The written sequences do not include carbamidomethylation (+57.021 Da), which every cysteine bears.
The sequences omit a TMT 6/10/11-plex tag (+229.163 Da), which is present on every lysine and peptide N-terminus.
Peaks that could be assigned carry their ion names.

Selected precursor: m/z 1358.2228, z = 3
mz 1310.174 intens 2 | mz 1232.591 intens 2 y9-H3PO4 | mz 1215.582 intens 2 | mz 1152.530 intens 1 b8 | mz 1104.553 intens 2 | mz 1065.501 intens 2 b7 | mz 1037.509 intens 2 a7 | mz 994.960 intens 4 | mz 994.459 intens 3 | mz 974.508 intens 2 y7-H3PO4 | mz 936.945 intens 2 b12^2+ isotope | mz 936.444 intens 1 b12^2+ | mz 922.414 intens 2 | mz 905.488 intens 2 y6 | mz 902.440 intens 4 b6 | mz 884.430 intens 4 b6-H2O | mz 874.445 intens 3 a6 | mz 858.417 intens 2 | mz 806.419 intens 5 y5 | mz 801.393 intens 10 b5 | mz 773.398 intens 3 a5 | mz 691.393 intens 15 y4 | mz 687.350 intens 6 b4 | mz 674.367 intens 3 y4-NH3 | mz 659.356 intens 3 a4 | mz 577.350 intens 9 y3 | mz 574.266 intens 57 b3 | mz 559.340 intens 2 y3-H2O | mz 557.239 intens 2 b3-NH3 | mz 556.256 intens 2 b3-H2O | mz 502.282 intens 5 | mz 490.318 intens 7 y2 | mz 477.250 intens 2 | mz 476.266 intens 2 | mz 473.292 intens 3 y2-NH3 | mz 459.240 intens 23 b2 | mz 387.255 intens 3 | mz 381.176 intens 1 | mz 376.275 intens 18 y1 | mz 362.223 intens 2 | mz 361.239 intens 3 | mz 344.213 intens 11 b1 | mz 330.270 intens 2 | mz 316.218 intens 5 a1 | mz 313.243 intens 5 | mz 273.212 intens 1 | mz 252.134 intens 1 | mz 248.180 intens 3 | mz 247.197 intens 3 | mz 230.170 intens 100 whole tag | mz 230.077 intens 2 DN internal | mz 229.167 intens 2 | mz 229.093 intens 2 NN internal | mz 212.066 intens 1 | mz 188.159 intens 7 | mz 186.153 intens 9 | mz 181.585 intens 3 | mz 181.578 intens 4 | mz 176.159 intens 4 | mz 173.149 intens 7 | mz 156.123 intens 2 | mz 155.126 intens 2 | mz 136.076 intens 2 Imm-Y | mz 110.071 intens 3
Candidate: NDDINTYSSCKDDMNNS(ph)DDEES(ph)VDNSNK
Assignment confidence: very likely
Close rivals: NDDINTYSS(ph)CKDDMNNSDDEES(ph)VDNSNK (long shot)
Localization is not certain.
PTMs: phosphorylation on S17 and phosphorylation on S22
Elemental formula: C147[13C]12H251N40[15N]3O73P2S2
Calculated mass: 4071.6481 Da
Precursor error: -0.4 ppm
Intensity explained: 77%
Backbone bonds with an ion: 15 of 27
From protein: K Homology domain-containing protein (PF3D7_1359600, A0A5K1K8U0)
Location: 1789-1816
Precursor neutral mass: 4071.647 Da

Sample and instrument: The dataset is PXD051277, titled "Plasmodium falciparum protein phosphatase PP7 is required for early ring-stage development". The sample originates from Plasmodium falciparum 3D7. Sample conditions: strain: 3D7 DiCre PP7-HA:loxP; material: schizonts (saponin-lysed parasite pellet); medium: RPMI 1640 with Albumax II in human erythrocytes; extract: SMOAC phosphopeptide enrichment, basic reversed-phase fractionation; tmt channels: vehicle (DMSO) vs rapamycin-induced PP7 disruption, 5 each; fraction: fraction 4. Proteolysis was carried out with trypsin. The instrument in this experiment was Orbitrap Eclipse; ions were fragmented by HCD.